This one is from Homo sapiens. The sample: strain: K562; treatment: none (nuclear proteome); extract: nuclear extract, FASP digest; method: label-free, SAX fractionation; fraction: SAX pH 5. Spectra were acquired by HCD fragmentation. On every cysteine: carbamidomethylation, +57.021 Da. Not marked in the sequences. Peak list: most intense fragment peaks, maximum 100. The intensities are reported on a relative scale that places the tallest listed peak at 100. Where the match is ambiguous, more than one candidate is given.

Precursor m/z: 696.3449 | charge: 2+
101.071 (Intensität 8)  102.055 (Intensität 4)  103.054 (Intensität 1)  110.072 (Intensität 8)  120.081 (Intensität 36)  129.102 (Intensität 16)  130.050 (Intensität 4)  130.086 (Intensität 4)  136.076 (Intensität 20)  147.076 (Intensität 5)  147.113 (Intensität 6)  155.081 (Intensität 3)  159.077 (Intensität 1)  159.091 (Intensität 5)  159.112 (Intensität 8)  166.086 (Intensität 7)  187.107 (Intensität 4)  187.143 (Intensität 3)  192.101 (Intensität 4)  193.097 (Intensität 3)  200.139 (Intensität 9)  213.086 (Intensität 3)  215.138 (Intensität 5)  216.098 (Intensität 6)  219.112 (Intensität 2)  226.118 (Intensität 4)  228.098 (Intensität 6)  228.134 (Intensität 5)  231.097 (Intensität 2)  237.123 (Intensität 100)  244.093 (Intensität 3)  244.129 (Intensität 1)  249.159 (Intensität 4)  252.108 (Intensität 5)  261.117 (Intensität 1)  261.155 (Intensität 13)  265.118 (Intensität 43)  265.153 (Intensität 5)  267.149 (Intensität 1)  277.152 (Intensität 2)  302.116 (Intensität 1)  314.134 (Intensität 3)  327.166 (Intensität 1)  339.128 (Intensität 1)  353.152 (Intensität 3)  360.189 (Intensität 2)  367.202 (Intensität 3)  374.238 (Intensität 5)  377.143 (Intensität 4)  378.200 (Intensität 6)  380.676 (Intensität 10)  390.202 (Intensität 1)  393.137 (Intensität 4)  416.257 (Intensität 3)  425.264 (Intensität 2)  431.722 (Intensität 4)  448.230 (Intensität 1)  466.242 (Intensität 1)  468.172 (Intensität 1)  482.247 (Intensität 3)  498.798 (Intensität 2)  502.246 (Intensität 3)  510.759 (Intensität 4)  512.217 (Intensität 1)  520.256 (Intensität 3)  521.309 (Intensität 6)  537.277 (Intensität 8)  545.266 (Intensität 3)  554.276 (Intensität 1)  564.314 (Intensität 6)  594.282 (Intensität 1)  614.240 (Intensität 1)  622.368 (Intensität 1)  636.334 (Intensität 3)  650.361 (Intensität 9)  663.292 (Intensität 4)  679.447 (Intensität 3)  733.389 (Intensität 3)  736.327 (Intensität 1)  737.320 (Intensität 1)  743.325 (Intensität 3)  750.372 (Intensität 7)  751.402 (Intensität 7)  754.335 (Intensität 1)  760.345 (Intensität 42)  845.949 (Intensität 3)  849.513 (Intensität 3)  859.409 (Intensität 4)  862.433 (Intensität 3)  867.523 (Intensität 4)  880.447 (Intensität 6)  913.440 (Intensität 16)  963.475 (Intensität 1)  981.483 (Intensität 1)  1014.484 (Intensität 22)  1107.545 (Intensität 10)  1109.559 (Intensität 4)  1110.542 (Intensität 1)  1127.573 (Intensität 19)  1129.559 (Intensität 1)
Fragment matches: 120.08 (imm F); 129.10 (y1-H2O); 130.09 (y1-NH3); 136.08 (imm Y); 147.11 (y1); 187.14 (internal LT-CO); 200.14 (internal IN-CO); 215.14 (internal LT); 228.13 (internal IN); 237.12 (a2); 244.13 (y2-NH3); 249.16 (internal YL-CO); 261.16 (y2); 265.12 (b2); 277.15 (internal YL); 360.19 (b3-H2O); 374.24 (y3); 377.14 (internal NDF); 378.20 (b3); 393.14 (internal YND); 521.31 (y4); 636.33 (y5); 750.37 (y6); 913.44 (y7); 1014.48 (y8); 1109.56 (y9-H2O); 1110.54 (y9-NH3); 1127.57 (y9)
Putative peptide: TYLTYNDFINK (prob. 99%)
Mods: none; Precursor error: -1.2 ppm; Intensity explained: 56%; Observed mass: 1390.675 Da; Residues the ladder does not order: T1-Y2